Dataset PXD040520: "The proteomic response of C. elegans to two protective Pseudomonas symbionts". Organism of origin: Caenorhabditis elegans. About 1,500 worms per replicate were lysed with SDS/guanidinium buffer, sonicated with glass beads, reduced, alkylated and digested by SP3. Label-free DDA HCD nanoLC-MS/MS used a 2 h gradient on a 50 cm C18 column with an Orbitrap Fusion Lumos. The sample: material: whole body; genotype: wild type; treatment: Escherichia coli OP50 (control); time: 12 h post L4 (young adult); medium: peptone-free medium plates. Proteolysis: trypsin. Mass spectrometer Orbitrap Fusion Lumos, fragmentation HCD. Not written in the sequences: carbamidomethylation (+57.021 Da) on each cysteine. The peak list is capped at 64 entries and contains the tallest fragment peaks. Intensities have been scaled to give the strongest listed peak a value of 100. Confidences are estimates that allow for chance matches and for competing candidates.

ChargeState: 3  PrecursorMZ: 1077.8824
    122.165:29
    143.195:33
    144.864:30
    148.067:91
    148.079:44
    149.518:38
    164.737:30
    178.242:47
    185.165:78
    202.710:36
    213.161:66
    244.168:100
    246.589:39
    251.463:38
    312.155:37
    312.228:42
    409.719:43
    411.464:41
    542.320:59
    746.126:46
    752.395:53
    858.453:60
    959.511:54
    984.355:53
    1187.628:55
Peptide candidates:
#1 VIVTEIDPINALQAAM(+15.99)EGYEVTTLEEAAPK [tentative, 60%]
Precursor neutral mass: 3230.625 Da
Interpreted peaks: 185.165 a2 | 213.161 b2 | 244.168 y2 | 312.228 b3 | 542.320 b5 | 858.453 y8 | 959.511 y9 | 1187.628 y11